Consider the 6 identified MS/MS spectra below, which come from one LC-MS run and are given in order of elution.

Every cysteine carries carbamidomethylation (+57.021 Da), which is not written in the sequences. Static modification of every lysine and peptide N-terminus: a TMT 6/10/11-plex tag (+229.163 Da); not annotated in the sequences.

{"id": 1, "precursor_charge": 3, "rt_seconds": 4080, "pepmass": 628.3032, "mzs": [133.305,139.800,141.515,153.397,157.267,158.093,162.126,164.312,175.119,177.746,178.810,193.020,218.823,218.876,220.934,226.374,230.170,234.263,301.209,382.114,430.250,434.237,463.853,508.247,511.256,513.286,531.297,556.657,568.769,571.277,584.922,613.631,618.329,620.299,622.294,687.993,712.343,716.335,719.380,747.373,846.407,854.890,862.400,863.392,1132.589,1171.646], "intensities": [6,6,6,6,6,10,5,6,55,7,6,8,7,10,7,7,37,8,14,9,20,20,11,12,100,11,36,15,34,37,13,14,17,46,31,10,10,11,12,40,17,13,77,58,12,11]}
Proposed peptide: AETSEDSASRGETTGR (near certain, 99%)
Explained peaks: 175.12: y1 +R; 434.24: y4 +TTG; 620.30: y6 +GE; 511.26: y10^2; 568.77: y11^2 +D; 301.21: b1 +A; 430.25: b2 +E; 531.30: b3 +T; 618.33: b4 +S; 747.37: b5 +E; 862.40: b6 +D; 854.89: b15^2; 158.09: y1-17; 846.41: y8-17; 513.29: b3-18; 716.34: b12-18^2; 719.38: a5; 622.29: precursor-18^3; 230.17: whole tag

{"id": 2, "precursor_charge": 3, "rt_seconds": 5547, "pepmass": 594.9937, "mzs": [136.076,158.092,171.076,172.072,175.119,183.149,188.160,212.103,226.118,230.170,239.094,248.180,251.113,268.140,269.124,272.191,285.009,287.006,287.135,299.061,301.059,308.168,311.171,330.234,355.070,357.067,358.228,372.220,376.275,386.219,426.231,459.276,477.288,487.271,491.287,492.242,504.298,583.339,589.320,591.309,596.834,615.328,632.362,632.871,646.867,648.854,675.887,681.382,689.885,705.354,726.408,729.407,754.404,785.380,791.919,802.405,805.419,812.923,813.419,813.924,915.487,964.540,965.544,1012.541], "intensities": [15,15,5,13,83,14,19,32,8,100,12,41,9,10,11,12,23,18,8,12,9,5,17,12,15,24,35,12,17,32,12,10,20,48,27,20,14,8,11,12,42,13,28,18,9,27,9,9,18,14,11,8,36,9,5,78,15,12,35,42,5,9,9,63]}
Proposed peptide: QEQRPLPNVSTER (near certain, 99%)
Explained peaks: 175.12: y1 +R; 492.24: y4 +STE; 591.31: y5 +V; 705.35: y6 +N; 802.41: y7 +P; 915.49: y8 +L; 1012.54: y9 +P; 648.85: y11^2 +QR; 358.23: b1 +Q; 487.27: b2 +E; 615.33: b3 +Q; 386.22: b4^2 +R; 491.29: b6^2 +PL; 596.83: b8^2 +PN; 689.89: b10^2 +VS; 158.09: y1-17; 287.14: y2-17; 785.38: y7-17; 754.40: b4-17; 426.23: b5-17^2; 964.54: b6-17; 330.23: a1; 459.28: a2; 589.32: precursor-17^3; 212.10: internal PN; 311.17: internal PNV; 230.17: whole tag; 965.54: b6-17 isotope

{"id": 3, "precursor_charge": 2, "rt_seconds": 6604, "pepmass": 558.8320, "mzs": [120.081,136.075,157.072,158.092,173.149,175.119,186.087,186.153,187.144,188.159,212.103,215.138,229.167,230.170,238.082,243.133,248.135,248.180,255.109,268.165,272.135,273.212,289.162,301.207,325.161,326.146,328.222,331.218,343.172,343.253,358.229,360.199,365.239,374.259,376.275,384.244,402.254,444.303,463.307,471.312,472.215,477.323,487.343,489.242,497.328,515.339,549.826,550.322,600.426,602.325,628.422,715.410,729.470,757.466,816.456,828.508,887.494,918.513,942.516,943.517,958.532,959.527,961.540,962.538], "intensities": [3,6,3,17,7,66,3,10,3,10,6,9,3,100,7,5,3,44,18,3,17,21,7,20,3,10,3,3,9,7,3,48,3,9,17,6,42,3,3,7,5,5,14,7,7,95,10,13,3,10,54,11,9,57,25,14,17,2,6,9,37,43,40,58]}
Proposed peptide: ATLIEANR (near certain, 99%)
Explained peaks: 175.12: y1 +R; 289.16: y2 +N; 360.20: y3 +A; 489.24: y4 +E; 602.33: y5 +I; 715.41: y6 +L; 816.46: y7 +T; 301.21: b1 +A; 402.25: b2 +T; 515.34: b3 +L; 628.42: b4 +I; 757.47: b5 +E; 828.51: b6 +A; 158.09: y1-17; 272.14: y2-17; 343.17: y3-17; 472.22: y4-17; 384.24: b2-18; 497.33: b3-18; 273.21: a1; 374.26: a2; 487.34: a3; 600.43: a4; 729.47: a5; 549.83: precursor-18^2; 550.32: precursor-17^2; 186.09: internal AN; 187.14: internal TL-28; 215.14: internal TL; 243.13: internal IE; 328.22: internal TLI; 230.17: whole tag

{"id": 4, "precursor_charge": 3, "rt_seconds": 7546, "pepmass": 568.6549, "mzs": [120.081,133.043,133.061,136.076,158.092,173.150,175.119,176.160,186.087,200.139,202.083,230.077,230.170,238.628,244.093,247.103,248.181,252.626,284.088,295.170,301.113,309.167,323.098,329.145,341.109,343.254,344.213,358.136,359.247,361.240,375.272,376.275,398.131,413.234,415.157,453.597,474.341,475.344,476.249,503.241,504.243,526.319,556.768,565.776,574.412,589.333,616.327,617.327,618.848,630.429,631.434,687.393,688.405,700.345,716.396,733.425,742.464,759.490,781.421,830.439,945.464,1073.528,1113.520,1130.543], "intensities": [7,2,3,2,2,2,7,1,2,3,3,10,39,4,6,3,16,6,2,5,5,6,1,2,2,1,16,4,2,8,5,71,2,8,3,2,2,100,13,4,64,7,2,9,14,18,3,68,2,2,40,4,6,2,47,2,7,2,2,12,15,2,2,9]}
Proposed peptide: NCLVNDQGVVK (near certain, 99%)
Explained peaks: 376.28: y1 +K; 475.34: y2 +V; 574.41: y3 +V; 631.43: y4 +G; 759.49: y5 +Q; 344.21: b1 +N; 504.24: b2 +C; 617.33: b3 +L; 716.40: b4 +V; 830.44: b5 +N; 945.46: b6 +D; 1073.53: b7 +Q; 1130.54: b8 +G; 359.25: y1-17; 742.46: y5-17; 1113.52: b8-17; 476.25: a2; 589.33: a3; 688.41: a4; 158.09: internal QG-28; 186.09: internal QG; 202.08: internal ND-28; 230.08: internal ND; 244.09: internal DQ; 301.11: internal DQG; 329.15: internal VND; 358.14: internal NDQ; 415.16: internal NDQG; 133.04: Imm-C(cam); 230.17: whole tag

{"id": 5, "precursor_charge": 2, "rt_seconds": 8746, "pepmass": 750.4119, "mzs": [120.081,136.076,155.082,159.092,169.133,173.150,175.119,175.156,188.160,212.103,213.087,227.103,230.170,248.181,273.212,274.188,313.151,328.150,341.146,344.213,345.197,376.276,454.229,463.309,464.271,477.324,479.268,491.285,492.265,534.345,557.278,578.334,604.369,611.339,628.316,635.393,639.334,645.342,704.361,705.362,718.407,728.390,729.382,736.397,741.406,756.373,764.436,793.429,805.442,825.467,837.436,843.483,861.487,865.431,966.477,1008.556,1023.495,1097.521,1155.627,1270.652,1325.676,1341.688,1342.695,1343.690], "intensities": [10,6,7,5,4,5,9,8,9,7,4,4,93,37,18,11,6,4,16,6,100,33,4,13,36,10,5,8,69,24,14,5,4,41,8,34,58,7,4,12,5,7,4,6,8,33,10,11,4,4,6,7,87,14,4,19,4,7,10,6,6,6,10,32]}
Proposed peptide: DFFPETGTK (near certain, 99%)
Explained peaks: 376.28: y1 +K; 477.32: y2 +T; 534.35: y3 +G; 635.39: y4 +T; 764.44: y5 +E; 861.49: y6 +P; 1008.56: y7 +F; 1155.63: y8 +F; 345.20: b1 +D; 492.27: b2 +F; 639.33: b3 +F; 865.43: b5 +PE; 966.48: b6 +T; 1023.50: b7 +G; 843.48: y6-18; 464.27: a2; 611.34: a3; 837.44: a5; 741.41: precursor-18^2; 227.10: internal PE; 328.15: internal PET; 120.08: Imm-F; 230.17: whole tag

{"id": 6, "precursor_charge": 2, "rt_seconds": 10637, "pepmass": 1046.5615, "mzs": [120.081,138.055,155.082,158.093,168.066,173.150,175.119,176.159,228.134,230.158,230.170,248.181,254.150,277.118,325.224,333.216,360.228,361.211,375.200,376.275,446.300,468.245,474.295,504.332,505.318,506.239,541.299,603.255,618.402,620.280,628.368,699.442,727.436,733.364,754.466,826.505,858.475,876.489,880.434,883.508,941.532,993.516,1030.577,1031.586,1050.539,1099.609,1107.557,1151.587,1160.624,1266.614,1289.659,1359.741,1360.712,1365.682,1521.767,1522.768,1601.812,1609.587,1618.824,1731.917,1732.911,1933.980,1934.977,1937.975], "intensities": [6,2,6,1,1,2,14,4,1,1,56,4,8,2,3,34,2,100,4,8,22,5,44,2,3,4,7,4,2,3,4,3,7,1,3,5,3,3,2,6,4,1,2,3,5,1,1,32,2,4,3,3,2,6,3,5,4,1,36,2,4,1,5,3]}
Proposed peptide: MIPGVVDTGLFINMAER (near certain, 99%)
Explained peaks: 175.12: y1 +R; 375.20: y3 +AE; 506.24: y4 +M; 620.28: y5 +N; 733.36: y6 +I; 880.43: y7 +F; 993.52: y8 +L; 1050.54: y9 +G; 1151.59: y10 +T; 1266.61: y11 +D; 1365.68: y12 +V; 1521.77: y14 +GV; 1618.82: y15 +P; 1731.92: y16 +I; 361.21: b1 +M; 474.30: b2 +I; 628.37: b4 +PG; 727.44: b5 +V; 826.51: b6 +V; 941.53: b7 +D; 1099.61: b9 +TG; 1359.74: b11 +LF; 158.09: y1-17; 603.26: y5-17; 333.22: a1; 446.30: a2; 699.44: a5; 155.08: internal PG; 228.13: internal IN; 254.15: internal PGV; 468.25: internal PGVVD; 120.08: Imm-F; 230.17: whole tag; 1522.77: y14 isotope

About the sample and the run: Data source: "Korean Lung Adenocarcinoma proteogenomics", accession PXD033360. In terms of species, the sample is from Homo sapiens. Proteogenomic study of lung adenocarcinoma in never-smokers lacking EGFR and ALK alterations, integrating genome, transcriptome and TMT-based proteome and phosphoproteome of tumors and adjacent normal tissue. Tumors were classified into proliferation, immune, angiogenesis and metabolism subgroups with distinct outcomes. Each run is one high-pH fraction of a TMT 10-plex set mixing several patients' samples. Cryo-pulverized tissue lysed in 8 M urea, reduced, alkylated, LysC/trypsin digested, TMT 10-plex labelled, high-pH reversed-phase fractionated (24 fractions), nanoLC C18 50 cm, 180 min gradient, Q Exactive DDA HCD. Sample conditions: material: lung tissue; clinical group: never-smoker lung adenocarcinoma without EGFR or ALK alteration; extract: tryptic peptides, high-pH reversed-phase fraction, global proteome; fraction: 18. Protease for the digest: trypsin. Acquisition: HCD on Q Exactive.